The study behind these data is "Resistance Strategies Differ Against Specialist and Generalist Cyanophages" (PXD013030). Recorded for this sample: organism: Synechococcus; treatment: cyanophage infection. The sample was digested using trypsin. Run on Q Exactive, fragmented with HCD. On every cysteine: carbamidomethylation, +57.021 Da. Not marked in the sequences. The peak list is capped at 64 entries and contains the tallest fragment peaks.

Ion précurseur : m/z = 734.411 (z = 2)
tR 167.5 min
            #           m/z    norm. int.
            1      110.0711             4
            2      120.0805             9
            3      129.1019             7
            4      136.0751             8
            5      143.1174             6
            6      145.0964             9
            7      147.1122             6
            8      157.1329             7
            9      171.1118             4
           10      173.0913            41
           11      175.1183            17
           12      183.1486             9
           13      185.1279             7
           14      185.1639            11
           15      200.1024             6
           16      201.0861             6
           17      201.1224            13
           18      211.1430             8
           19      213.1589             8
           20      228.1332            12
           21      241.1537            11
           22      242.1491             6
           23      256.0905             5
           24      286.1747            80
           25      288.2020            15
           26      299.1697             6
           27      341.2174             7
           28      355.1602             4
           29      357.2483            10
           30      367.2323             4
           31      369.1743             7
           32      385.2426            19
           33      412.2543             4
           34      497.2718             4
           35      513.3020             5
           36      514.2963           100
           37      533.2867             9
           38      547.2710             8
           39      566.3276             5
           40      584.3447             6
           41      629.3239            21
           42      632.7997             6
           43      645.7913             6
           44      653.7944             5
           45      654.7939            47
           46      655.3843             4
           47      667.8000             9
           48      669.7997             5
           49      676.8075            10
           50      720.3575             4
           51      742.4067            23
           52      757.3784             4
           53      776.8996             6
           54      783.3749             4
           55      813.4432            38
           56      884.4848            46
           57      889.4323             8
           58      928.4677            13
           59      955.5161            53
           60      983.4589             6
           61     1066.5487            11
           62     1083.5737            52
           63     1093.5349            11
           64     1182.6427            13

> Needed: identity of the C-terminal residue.
R = arginine.

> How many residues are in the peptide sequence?
14 amino acid residues.

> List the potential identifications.
#1 TALVQAAALDPELR: 0.99

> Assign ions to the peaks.
145.0964: a2
157.1329: internal-AL-28
173.0913: b2
175.1183: y1
185.1279: internal-AL
185.1639: internal-LV-28
200.1024: internal-QA
213.1589: internal-LV
228.1332: internal-VQ
286.1747: b3
288.2020: y2
299.1697: internal-VQA
341.2174: internal-LVQ
357.2483: a4
367.2323: b4-18
385.2426: b4
412.2543: internal-ALVQ
497.2718: y4-17
513.3020: b5
514.2963: y4
533.2867: y10-18^2+
566.3276: b6-18
629.3239: y5
742.4067: y6
813.4432: y7
884.4848: y8
955.5161: y9
1066.5487: y10-17
1083.5737: y10
1182.6427: y11

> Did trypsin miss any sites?
No.

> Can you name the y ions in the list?
y1, y2, y4, y5, y6, y7, y8, y9, y10 and y11.

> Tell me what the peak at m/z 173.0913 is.
That's b2 at m/z 173.0913, in other words the first 2 residues (TA), charge 1+.

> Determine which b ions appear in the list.
b2, b3, b4 and b5.